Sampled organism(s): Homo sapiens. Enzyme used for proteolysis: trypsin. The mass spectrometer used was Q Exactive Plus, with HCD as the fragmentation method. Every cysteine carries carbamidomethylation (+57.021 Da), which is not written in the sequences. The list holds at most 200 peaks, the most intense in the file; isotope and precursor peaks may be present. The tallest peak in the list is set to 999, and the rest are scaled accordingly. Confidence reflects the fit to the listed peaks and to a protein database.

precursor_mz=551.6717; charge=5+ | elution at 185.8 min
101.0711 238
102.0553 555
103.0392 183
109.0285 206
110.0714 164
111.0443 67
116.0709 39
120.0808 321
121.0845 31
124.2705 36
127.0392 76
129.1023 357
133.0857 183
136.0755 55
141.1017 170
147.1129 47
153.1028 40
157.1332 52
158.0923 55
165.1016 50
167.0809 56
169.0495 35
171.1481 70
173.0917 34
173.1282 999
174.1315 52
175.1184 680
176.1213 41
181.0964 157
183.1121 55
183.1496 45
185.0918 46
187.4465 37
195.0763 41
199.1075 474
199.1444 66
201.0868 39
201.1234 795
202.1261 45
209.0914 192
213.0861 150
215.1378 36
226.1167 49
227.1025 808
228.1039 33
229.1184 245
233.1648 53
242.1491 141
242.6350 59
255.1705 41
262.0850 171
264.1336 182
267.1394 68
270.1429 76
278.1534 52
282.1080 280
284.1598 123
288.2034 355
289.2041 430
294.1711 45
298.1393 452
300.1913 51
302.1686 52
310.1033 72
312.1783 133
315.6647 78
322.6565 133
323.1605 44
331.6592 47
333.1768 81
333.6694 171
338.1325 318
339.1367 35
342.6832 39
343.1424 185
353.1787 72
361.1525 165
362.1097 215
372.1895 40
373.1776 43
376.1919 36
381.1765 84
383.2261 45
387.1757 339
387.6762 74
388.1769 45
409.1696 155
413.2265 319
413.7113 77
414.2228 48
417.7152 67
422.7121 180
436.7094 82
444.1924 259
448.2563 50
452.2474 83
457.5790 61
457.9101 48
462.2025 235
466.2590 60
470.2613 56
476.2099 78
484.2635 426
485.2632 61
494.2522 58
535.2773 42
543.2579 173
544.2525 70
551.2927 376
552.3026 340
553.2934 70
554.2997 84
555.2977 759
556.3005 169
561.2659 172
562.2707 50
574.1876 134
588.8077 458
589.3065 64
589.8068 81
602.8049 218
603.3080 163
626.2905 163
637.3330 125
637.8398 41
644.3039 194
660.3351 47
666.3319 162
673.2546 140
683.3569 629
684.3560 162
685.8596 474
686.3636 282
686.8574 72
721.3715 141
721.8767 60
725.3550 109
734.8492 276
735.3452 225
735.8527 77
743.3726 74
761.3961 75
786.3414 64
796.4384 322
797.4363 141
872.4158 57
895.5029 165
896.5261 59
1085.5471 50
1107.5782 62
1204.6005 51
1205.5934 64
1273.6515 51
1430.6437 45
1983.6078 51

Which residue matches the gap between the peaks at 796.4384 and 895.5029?
Peak-to-peak difference 99.0645; matches valine (V), residue mass 99.0684.

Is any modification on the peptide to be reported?
Yes, namely phosphorylation on S15.

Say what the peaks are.
a2	173.1282
internal EP	227.1025
b2	201.1234
y5	555.2977
y1	175.1184
y6	683.3569
immonium E	102.0553
internal EP-CO	199.1075
y13-H3PO4(2+)	685.8596
y11-H3PO4(2+)	588.8077
internal PEA	298.1393
y4	484.2635
y7	796.4384
y3	413.2265
y13-H3PO4(2+)+i	686.3636
y13(2+)	734.8492
b4-H2O	444.1924
internal VE	229.1184
immonium Q	101.0711
b4	462.2025
y13(2+)+i	735.3452
internal PPS(ph)	362.1097
b6-H2O	644.3039
internal EP-H2O	209.0914
internal VTC-H2O	343.1424
b5-H2O	543.2579
b5	561.2659
internal TC	262.0850
y6-NH3(2+)	333.6694
y5+i	556.3005
internal VTC	361.1525
y8	895.5029
immonium H	110.0714
y6+i	684.3560
y6-NH3	666.3319
internal PD	213.0861
y7+i	797.4363
internal LQ	242.1491
y14-H3PO4(2+)	721.3715
internal PPS(ph)PDV	673.2546
internal PPS(ph)PD	574.1876
y2	312.1783
y12-H3PO4(2+)	637.3330
b3-H2O	284.1598
y10(2+)	554.2997
y11-H3PO4(2+)+2i	589.8068
y6-H2O(2+)	333.1768
y13(2+)+2i	735.8527
b7	761.3961
b7-H2O	743.3726
internal VV-CO	171.1481
internal PDVLQ	553.2934
internal VV	199.1444
y11-H3PO4(2+)+i	589.3065
y10	1107.5782
y4+i	485.2632
y14-H3PO4(2+)+i	721.8767
y4-H2O	466.2590
y4(2+)	242.6350
y1-NH3	158.0923
b2-H2O	183.1121
a2+i	174.1315
b3	302.1686
y5(2+)	278.1534
internal VTV	300.1913
y12-H3PO4	1273.6515
b5+i	562.2707
y8(2+)	448.2563
internal PD-CO	185.0918
b2+i	202.1261
y12-H3PO4(2+)+i	637.8398
y1+i	176.1213
internal QAAT	372.1895
internal EA	201.0868
internal AT	173.0917
internal EP+i	228.1039

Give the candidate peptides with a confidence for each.
TVTCVTVVEPEAPPS(ph)PDVLQAATHR
Certainty: secure